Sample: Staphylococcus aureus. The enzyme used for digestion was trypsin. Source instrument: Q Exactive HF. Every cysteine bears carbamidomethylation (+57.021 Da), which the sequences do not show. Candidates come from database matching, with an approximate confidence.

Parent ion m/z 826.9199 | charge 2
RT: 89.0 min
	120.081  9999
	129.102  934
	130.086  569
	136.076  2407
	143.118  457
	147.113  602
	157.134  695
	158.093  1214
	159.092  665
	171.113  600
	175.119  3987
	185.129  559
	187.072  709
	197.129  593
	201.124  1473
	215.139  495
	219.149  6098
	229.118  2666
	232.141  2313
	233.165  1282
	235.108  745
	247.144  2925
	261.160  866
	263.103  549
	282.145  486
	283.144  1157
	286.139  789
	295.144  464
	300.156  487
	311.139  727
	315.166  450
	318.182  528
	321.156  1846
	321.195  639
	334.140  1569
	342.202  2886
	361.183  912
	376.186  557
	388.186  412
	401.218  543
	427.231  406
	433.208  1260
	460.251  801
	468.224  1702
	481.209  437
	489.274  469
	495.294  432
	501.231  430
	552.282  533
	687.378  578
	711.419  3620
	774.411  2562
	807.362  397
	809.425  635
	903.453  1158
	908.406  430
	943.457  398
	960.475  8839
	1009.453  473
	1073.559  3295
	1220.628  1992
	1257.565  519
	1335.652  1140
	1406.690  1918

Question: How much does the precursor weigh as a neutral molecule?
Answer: 1651.825 Da. Working: subtract the proton mass 1.00728 from the m/z, then multiply by 2.

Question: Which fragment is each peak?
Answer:
  175.12 y_1
  232.14 y_2
  361.18 y_3
  460.25 y_4
  687.38 y_6
  774.41 y_7
  903.45 y_8
  960.48 y_9
  1073.56 y_10
  1220.63 y_11
  1335.65 y_12
  1406.69 y_13
  247.14 b_2
  318.18 b_3
  433.21 b_4
  158.09 y_1-NH3
  943.46 y_9-NH3
  219.15 a_2
  143.12 VA-CO internal
  171.11 VA internal
  187.07 AD internal
  201.12 VE-CO internal
  229.12 VE internal
  233.17 FI-CO internal
  235.11 DF-CO internal
  261.16 FI internal
  263.10 DF internal
  282.15 IGE-H2O internal
  286.14 VAD internal
  300.16 IGE internal
  315.17 SNI internal
  334.14 ADF internal
  342.20 IVE internal
  376.19 DFI internal
  120.08 imm F

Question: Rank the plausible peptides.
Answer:
1. FVADFIGESNIVEGR: very strong

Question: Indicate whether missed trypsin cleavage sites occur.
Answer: No.

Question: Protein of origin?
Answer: Spermidine/putrescine import ATP-binding protein PotA (potA, Q99V03), residues 230 to 244.